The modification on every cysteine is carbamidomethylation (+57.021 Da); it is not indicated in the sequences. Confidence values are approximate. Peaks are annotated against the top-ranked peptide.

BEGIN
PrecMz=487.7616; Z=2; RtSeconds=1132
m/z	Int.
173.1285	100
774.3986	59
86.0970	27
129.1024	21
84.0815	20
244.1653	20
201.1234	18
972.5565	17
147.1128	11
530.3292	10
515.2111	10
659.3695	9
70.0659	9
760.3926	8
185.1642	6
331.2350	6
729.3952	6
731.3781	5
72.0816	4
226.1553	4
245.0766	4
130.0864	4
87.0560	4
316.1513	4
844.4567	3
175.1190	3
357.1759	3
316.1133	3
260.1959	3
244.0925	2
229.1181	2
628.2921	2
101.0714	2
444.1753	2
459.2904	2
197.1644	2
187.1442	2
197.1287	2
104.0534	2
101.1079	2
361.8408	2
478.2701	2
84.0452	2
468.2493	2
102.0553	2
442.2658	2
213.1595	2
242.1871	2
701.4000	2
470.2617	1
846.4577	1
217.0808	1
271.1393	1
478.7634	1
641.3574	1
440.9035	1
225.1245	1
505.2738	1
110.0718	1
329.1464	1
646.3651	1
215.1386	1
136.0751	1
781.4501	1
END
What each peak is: [(147.1128, "y1+"), (260.1959, "y2+"), (331.2350, "y3+"), (459.2904, "y4+"), (530.3292, "y5+"), (659.3695, "y6+"), (774.3986, "y7+"), (201.1234, "b2+"), (316.1513, "b3+"), (129.1024, "y1-H2O+"), (130.0864, "y1-NH3+"), (242.1871, "y2-H2O+"), (442.2658, "y4-NH3+"), (641.3574, "y6-H2O+"), (173.1285, "a2+"), (478.7634, "precursor-H2O++"), (217.0808, "int DE-CO"), (229.1181, "int LD"), (245.0766, "int DE"), (271.1393, "int AQA"), (316.1133, "int DEA"), (329.1464, "int EAQ"), (444.1753, "int DEAQ"), (84.0452, "E-H2O immonium"), (84.0815, "K-NH3 immonium"), (86.0970, "L/I immonium"), (101.0714, "Q immonium"), (101.1079, "K immonium"), (102.0553, "E immonium")]
Top candidate: SLDEAQAIK, 0.99
PTMs: none
Theoretical neutral mass: 973.5080 Da
Precursor error: +0.6 ppm
Share of listed intensity explained: 70%
Cleavages seen: 7 of 8
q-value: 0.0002
Observed mass: 973.509 Da
Stretches of unproven order: S1-L2

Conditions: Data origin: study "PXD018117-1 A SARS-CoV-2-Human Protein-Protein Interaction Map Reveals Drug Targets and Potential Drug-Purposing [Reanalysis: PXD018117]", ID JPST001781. The protease used was trypsin. The spectra were recorded on Q Exactive Plus.